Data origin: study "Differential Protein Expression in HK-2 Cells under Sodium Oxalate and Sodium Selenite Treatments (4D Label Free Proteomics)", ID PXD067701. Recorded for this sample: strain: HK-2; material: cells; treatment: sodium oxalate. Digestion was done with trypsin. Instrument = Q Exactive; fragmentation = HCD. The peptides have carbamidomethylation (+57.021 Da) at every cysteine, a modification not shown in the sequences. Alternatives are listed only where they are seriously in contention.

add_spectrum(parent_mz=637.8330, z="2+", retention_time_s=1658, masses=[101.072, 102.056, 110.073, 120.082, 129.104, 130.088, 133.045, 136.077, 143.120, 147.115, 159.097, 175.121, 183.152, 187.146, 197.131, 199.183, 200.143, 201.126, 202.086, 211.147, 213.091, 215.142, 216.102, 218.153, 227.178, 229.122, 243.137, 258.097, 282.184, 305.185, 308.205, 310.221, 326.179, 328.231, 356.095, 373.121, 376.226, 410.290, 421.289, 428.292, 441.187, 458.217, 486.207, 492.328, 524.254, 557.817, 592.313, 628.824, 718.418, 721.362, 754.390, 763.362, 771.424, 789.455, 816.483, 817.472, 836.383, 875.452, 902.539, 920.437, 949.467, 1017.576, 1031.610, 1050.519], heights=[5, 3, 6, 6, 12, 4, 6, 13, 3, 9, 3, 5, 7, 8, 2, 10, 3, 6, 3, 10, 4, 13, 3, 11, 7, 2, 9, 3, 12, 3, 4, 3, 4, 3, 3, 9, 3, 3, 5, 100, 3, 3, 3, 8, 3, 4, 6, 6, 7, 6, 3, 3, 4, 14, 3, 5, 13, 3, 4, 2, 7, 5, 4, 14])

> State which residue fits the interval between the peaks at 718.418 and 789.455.
A residue mass of 71.037, that of alanine (A), matches the observed gap of 71.037.

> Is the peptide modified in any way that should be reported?
No.

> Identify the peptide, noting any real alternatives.
1. CPDIATQLAGTK 99%

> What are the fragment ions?
101.072: imm(Q), 129.104: y1-H2O, 130.088: y1-NH3, 133.045: a1, 147.115: y1, 258.097: b2, 305.185: y3, 373.121: b3, 376.226: y4, 486.207: b4, 557.817: y11^2+, 628.824: precursor-H2O^2+, 718.418: y7, 789.455: y8, 902.539: y9, 1017.576: y10

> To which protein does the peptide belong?
Glutathione synthetase (GSS, P48637), residues 294 to 305.

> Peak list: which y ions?
y1, y3, y4, y7, y8, y9, y10 and y11.